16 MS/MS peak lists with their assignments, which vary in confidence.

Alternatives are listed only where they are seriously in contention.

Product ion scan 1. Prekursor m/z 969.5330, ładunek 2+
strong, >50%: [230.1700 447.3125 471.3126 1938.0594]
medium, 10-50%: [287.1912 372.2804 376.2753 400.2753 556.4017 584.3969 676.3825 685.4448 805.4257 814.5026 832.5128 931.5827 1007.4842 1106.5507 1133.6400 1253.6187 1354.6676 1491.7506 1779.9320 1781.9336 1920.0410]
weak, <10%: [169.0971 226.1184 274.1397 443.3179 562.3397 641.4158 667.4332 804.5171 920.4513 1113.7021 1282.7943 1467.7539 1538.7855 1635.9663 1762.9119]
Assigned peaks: 376.2753 = y1+, 447.3125 = y2+, 562.3397 = y3+, 676.3825 = y4+, 805.4257 = y5+, 920.4513 = y6+, 1007.4842 = y7+, 1106.5507 = y8+, 1253.6187 = y9+, 1354.6676 = y10+, 1467.7539 = y11+, 1538.7855 = y12+, 287.1912 = b1+, 400.2753 = b2+, 471.3126 = b3+, 584.3969 = b4+, 685.4448 = b5+, 832.5128 = b6+, 931.5827 = b7+, 1133.6400 = b9+, 1491.7506 = b12+, 667.4332 = b5-H2O+, 814.5026 = b6-H2O+, 372.2804 = a2+, 443.3179 = a3+, 556.4017 = a4+, 804.5171 = a6+, 1938.0594 = p+, 230.1700 = cleaved tag
Leading candidate: (+229.16)-GLAITFVSDENDAK(+229.16)
Reliability: near certain, 99%
Competing matches: none found
Mods: a TMT 6/10/11-plex tag on the N-terminus and a TMT 6/10/11-plex tag on K14 | Calculated mass: 1937.0512 Da

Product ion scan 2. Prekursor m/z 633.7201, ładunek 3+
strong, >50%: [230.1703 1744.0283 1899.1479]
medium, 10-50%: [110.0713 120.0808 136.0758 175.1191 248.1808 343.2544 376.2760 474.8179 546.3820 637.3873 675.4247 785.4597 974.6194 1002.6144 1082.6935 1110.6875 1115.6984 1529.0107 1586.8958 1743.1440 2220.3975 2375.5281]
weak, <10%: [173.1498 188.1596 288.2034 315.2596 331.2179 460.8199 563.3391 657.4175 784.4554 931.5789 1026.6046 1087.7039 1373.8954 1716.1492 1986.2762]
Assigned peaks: 376.2760 = y1+, 637.3873 = y4+, 784.4554 = y5+, 331.2179 = b1+, 931.5789 = b4+, 1002.6144 = b5+, 1115.6984 = b6+, 563.3391 = y3-NH3+, 974.6194 = a5+, 1087.7039 = a6+, 1899.1479 = p+, 120.0808 = imm F, 230.1703 = cleaved tag
Leading candidate: (+229.16)-TWK(+229.16)GAIFGGFK(+229.16)
Reliability: near certain, 99%
Competing matches: none found
Mods: a TMT 6/10/11-plex tag on the N-terminus, a TMT 6/10/11-plex tag on K3 and a TMT 6/10/11-plex tag on K11 | Calculated mass: 1898.1387 Da

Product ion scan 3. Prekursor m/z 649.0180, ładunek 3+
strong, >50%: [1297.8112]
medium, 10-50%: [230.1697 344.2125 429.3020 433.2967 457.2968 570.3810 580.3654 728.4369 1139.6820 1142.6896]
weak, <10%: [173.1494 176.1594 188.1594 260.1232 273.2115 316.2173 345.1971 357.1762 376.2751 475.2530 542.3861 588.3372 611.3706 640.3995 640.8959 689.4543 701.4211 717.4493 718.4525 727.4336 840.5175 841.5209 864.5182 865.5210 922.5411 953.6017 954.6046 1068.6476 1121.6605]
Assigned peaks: 475.2530 = b2+, 588.3372 = b3+, 701.4211 = b4+, 230.1697 = cleaved tag
Leading candidate: (+229.16)-MNLLNQQIQEELSR
Reliability: toss-up, 60%
Competing matches: none found

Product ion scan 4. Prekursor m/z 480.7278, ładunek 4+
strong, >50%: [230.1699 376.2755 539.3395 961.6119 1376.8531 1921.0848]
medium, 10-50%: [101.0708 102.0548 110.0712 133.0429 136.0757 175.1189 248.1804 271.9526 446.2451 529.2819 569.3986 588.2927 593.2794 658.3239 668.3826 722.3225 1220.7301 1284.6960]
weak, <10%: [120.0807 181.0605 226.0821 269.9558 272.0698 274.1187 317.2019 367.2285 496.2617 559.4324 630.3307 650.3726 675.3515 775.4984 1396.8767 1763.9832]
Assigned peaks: 376.2755 = y1+, 539.3395 = y2+, 668.3826 = y3+, 317.2019 = b1+, 446.2451 = b2+, 593.2794 = b3+, 722.3225 = b4+, 650.3726 = y3-H2O+, 529.2819 = b3-CH4SO+, 658.3239 = b4-CH4SO+, 101.0708 = imm Q, 102.0548 = imm E, 133.0429 = imm C(cam), 136.0757 = imm Y, 230.1699 = cleaved tag
Leading candidate: (+229.16)-SEM(+15.99)EC(+57.02)QNQEYK(+229.16)
Reliability: near certain, 99%
Competing matches: none found
Mods: a TMT 6/10/11-plex tag on the N-terminus, oxidation on M3, carbamidomethylation on C5 and a TMT 6/10/11-plex tag on K11 | Calculated mass: 1918.8807 Da

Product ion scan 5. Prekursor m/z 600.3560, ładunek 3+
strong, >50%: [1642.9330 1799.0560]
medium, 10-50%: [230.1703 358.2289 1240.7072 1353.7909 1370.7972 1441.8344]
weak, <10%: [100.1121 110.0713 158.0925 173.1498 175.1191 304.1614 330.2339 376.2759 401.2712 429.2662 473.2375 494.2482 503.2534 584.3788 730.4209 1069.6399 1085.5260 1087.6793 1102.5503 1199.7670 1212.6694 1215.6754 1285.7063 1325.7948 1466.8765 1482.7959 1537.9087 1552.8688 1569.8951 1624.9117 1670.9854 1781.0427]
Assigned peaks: 175.1191 = y1+, 730.4209 = y7+, 1087.6793 = y8+, 1370.7972 = y11+, 1441.8344 = y12+, 358.2289 = b1+, 429.2662 = b2+, 1069.6399 = b6+, 1240.7072 = b8+, 1353.7909 = b9+, 1466.8765 = b10+, 1537.9087 = b11+, 158.0925 = y1-NH3+, 330.2339 = a1+, 401.2712 = a2+, 1325.7948 = a9+, 1799.0560 = p+, 230.1703 = cleaved tag
Leading candidate: (+229.16)-QAPGEK(+229.16)GNILASR
Reliability: near certain, 99%
Competing matches: none found
Mods: a TMT 6/10/11-plex tag on the N-terminus and a TMT 6/10/11-plex tag on K6 | Calculated mass: 1798.0467 Da

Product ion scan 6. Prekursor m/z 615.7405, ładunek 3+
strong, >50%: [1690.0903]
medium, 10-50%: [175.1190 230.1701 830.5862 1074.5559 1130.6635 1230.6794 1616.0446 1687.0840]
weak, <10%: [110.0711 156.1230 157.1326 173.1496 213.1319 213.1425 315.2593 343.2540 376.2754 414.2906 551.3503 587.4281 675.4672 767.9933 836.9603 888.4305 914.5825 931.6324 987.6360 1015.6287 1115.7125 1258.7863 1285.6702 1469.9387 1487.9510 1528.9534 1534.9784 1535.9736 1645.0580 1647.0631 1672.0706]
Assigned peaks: 376.2754 = y1+, 830.5862 = y3+, 931.6324 = y4+, 1258.7863 = y9+, 587.4281 = b1+, 914.5825 = b6+, 1015.6287 = b7+, 1469.9387 = b9+, 987.6360 = a7+, 230.1701 = cleaved tag
Leading candidate: (+229.16)-K(+229.16)AAGGATPK(+229.16)K(+229.16)
Reliability: very likely, 90%
Competing matches: none found
Mods: a TMT 6/10/11-plex tag on the N-terminus, a TMT 6/10/11-plex tag on K1, a TMT 6/10/11-plex tag on K9 and a TMT 6/10/11-plex tag on K10 | Calculated mass: 1844.2019 Da

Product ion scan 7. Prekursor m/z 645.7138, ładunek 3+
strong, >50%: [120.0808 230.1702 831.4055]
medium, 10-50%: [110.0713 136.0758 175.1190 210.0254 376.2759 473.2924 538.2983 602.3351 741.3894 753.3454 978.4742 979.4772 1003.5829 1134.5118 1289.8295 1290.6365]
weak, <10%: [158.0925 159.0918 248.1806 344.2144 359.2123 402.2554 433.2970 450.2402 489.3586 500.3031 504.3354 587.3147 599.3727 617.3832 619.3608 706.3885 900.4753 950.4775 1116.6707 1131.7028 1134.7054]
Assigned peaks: 175.1190 = y1+, 538.2983 = y4+, 706.3885 = y6+, 450.2402 = y12+++, 1003.5829 = b5+, 1116.6707 = b6+, 158.0925 = y1-NH3+, 587.3147 = y10-NH3++, 136.0758 = imm Y, 230.1702 = cleaved tag
Leading candidate: (+229.16)-K(+229.16)TGEEILPAYLSR
Reliability: very likely, 90%
Competing matches: none found
Mods: a TMT 6/10/11-plex tag on the N-terminus and a TMT 6/10/11-plex tag on K1 | Calculated mass: 1934.1243 Da

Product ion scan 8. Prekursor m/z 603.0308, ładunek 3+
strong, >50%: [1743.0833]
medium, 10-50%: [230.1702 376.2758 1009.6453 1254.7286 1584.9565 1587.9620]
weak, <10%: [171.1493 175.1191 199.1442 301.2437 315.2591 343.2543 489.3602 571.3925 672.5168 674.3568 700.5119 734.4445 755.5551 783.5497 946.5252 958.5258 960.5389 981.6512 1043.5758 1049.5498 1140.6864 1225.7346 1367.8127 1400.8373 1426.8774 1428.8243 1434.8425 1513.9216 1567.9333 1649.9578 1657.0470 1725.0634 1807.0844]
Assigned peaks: 376.2758 = y1+, 489.3602 = y2+, 734.4445 = y4+, 960.5389 = y6+, 343.2543 = b1+, 700.5119 = b2+, 1043.5758 = y7-CH4SO+, 1400.8373 = y8-CH4SO+, 783.5497 = b3-CH4SO+, 1009.6453 = b5-CH4SO+, 1140.6864 = b6-CH4SO+, 1254.7286 = b7-CH4SO+, 1367.8127 = b8-CH4SO+, 315.2591 = a1+, 672.5168 = a2+, 1807.0844 = p+, 230.1702 = cleaved tag
Leading candidate: (+229.16)-LK(+229.16)M(+15.99)PEMNIK(+229.16)
Reliability: very likely, 90%
Competing matches: none found
Mods: a TMT 6/10/11-plex tag on the N-terminus, a TMT 6/10/11-plex tag on K2, oxidation on M3 and a TMT 6/10/11-plex tag on K9 | Calculated mass: 1806.0716 Da

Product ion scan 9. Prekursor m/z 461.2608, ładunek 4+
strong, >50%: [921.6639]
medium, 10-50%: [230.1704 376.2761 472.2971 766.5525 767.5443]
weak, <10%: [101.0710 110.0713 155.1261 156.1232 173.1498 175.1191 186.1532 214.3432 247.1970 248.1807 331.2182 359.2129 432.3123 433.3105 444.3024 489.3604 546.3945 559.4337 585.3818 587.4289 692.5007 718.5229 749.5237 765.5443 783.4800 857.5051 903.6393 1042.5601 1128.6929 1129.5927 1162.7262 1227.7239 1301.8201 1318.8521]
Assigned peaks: 175.1191 = y1+, 783.4800 = y4+, 1042.5601 = y7+, 1129.5927 = y8+, 359.2129 = b1+, 472.2971 = b2+, 585.3818 = b3+, 331.2182 = a1+, 444.3024 = a2+, 101.0710 = imm Q, 110.0713 = imm H, 230.1704 = cleaved tag
Leading candidate: (+229.16)-ELLQSSGDNHK(+229.16)R
Reliability: very likely, 90%
Competing matches: none found
Mods: a TMT 6/10/11-plex tag on the N-terminus and a TMT 6/10/11-plex tag on K11 | Calculated mass: 1841.0161 Da

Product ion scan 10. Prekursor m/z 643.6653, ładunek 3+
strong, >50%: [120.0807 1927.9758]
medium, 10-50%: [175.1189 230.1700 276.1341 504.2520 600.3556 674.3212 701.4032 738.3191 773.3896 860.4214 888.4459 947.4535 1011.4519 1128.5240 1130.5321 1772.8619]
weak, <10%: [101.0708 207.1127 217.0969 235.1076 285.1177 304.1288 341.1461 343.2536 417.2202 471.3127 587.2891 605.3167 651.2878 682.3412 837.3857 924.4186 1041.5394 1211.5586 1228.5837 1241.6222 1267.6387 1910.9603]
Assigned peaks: 175.1189 = y1+, 888.4459 = y8+, 1228.5837 = y11+, 343.2536 = b1+, 471.3127 = b2+, 600.3556 = b3+, 701.4032 = b4+, 1041.5394 = b7+, 1211.5586 = y11-NH3+, 101.0708 = imm Q, 230.1700 = cleaved tag
Leading candidate: (+229.16)-LQETPQDC(+57.02)SGGPVRR
Reliability: very likely, 90%
Competing matches: none found
Mods: a TMT 6/10/11-plex tag on the N-terminus and carbamidomethylation on C8 | Calculated mass: 1927.9737 Da

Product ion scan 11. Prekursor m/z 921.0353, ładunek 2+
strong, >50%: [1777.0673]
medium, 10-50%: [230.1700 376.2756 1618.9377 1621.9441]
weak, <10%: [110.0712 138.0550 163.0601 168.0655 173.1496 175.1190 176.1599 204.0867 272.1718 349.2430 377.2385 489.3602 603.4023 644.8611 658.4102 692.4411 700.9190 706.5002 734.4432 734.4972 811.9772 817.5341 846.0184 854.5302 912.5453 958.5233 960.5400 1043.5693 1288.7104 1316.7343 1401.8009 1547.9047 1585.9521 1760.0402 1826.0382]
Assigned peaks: 376.2756 = y1+, 489.3602 = y2+, 603.4023 = y3+, 734.4432 = y4+, 960.5400 = y6+, 377.2385 = b1+, 734.4972 = b2+, 1043.5693 = y7-CH4SO+, 817.5341 = b3-CH4SO+, 1288.7104 = b7-CH4SO+, 1401.8009 = b8-CH4SO+, 349.2430 = a1+, 706.5002 = a2+, 230.1700 = cleaved tag
Leading candidate: (+229.16)-FK(+229.16)M(+15.99)PEMNIK(+229.16)
Reliability: very likely, 90%
Competing matches: none found
Mods: a TMT 6/10/11-plex tag on the N-terminus, a TMT 6/10/11-plex tag on K2, oxidation on M3 and a TMT 6/10/11-plex tag on K9 | Calculated mass: 1840.0559 Da

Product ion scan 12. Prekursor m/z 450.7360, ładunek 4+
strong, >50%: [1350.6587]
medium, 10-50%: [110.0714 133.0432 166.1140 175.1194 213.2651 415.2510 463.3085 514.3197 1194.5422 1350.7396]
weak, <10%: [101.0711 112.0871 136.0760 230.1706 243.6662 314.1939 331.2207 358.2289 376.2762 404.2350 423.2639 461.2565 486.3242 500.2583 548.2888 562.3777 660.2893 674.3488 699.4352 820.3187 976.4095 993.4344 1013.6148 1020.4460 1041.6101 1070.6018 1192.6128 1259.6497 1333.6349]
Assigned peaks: 376.2762 = y1+, 463.3085 = y2+, 562.3777 = y3+, 699.4352 = y4+, 404.2350 = b2+, 461.2565 = b3+, 548.2888 = b4+, 101.0711 = imm Q, 110.0714 = imm H, 133.0432 = imm C(cam), 230.1706 = cleaved tag
Leading candidate: (+229.16)-SSGSQQC(+57.02)HHVSK(+229.16)
Reliability: very likely, 90%
Competing matches: none found
Mods: a TMT 6/10/11-plex tag on the N-terminus, carbamidomethylation on C7 and a TMT 6/10/11-plex tag on K12 | Calculated mass: 1798.9150 Da

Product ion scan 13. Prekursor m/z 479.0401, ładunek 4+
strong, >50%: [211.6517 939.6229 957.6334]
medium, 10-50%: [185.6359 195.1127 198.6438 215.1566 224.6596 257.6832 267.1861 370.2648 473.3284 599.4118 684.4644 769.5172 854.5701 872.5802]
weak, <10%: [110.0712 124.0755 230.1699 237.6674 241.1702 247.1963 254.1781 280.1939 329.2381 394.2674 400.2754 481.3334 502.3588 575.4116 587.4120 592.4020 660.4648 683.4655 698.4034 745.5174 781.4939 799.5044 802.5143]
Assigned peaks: 473.3284 = y2+, 683.4655 = y4+, 329.2381 = b1+, 400.2754 = b2+, 698.4034 = b5+, 110.0712 = imm H, 230.1699 = cleaved tag
Leading candidate: (+229.16)-VAPSNLPQGHPLPK(+229.16)
Reliability: very likely, 90%
Competing matches: none found
Mods: a TMT 6/10/11-plex tag on the N-terminus and a TMT 6/10/11-plex tag on K14 | Calculated mass: 1912.1300 Da

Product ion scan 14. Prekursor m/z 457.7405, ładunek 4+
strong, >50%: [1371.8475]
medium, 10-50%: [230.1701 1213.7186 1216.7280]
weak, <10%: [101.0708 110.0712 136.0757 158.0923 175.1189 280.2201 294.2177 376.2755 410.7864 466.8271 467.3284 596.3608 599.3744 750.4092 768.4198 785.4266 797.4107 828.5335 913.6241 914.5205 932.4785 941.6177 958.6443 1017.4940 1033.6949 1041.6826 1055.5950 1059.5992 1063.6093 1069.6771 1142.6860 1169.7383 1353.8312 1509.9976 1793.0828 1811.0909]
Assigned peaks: 376.2755 = y1+, 596.3608 = y3+, 797.4107 = b6+, 1017.4940 = b8+, 101.0708 = imm Q, 110.0712 = imm H, 136.0757 = imm Y, 230.1701 = cleaved tag
Leading candidate: (+229.16)-THSQGGYGSQGYK(+229.16)
Reliability: very likely, 90%
Competing matches: none found
Mods: a TMT 6/10/11-plex tag on the N-terminus and a TMT 6/10/11-plex tag on K13 | Calculated mass: 1826.9317 Da

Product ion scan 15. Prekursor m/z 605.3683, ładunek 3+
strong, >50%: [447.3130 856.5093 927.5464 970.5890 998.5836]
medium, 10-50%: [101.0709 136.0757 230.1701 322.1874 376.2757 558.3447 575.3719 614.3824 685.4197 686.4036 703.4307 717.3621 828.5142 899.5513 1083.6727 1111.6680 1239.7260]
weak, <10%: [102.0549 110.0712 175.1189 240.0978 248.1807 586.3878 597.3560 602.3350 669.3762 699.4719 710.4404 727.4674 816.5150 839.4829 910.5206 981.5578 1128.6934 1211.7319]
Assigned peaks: 376.2757 = y1+, 447.3130 = y2+, 575.3719 = y3+, 703.4307 = y4+, 816.5150 = y5+, 614.3824 = b3+, 727.4674 = b4+, 856.5093 = b5+, 927.5464 = b6+, 998.5836 = b7+, 1111.6680 = b8+, 1239.7260 = b9+, 558.3447 = y3-NH3+, 685.4197 = y4-H2O+, 686.4036 = y4-NH3+, 597.3560 = b3-NH3+, 710.4404 = b4-NH3+, 839.4829 = b5-NH3+, 910.5206 = b6-NH3+, 981.5578 = b7-NH3+, 586.3878 = a3+, 699.4719 = a4+, 828.5142 = a5+, 899.5513 = a6+, 970.5890 = a7+, 1083.6727 = a8+, 1211.7319 = a9+, 101.0709 = imm Q, 102.0549 = imm E, 230.1701 = cleaved tag
Leading candidate: (+229.16)-RVELEAALQQAK(+229.16)
Reliability: near certain, 99%
Competing matches: none found
Mods: a TMT 6/10/11-plex tag on the N-terminus and a TMT 6/10/11-plex tag on K12 | Calculated mass: 1813.0827 Da

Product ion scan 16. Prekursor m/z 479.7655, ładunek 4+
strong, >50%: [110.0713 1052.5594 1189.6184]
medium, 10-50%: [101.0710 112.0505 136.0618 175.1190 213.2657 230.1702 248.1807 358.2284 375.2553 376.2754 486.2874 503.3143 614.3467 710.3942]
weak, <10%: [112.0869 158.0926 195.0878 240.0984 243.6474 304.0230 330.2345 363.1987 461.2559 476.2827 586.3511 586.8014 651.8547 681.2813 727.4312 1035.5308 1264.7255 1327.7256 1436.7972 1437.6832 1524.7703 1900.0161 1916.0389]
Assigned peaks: 175.1190 = y1+, 363.1987 = y3+, 476.2827 = y4+, 710.3942 = y6+, 1052.5594 = y9+, 1189.6184 = y10+, 651.8547 = y11++, 358.2284 = b1+, 486.2874 = b2+, 614.3467 = b3+, 727.4312 = b4+, 461.2559 = b6++, 158.0926 = y1-NH3+, 1035.5308 = y9-NH3+, 586.8014 = y10-NH3++, 330.2345 = a1+, 586.3511 = a3+, 1916.0389 = p+, 195.0878 = int(HG), 101.0710 = imm Q, 110.0713 = imm H, 112.0869 = imm R-NH3, 230.1702 = cleaved tag
Leading candidate: (+229.16)-QQQLHGERPHLTSR
Reliability: near certain, 99%
Competing matches: none found
Mods: a TMT 6/10/11-plex tag on the N-terminus | Calculated mass: 1915.0339 Da

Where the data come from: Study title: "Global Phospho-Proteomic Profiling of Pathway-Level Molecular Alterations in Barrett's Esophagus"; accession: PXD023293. The sample analysed here came from Homo sapiens. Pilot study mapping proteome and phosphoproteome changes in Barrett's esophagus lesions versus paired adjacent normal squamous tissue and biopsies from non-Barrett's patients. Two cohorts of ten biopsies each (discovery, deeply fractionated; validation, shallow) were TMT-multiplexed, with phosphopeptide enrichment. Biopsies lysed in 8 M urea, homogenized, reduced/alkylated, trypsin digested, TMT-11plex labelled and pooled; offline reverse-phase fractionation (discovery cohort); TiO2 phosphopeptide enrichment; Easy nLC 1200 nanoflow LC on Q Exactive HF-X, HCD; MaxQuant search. The peptides come from proteins digested with trypsin. Instrument | Q Exactive HF-X. Multiply charged fragments may be listed at their singly charged m/z, since the data were charge-deconvoluted.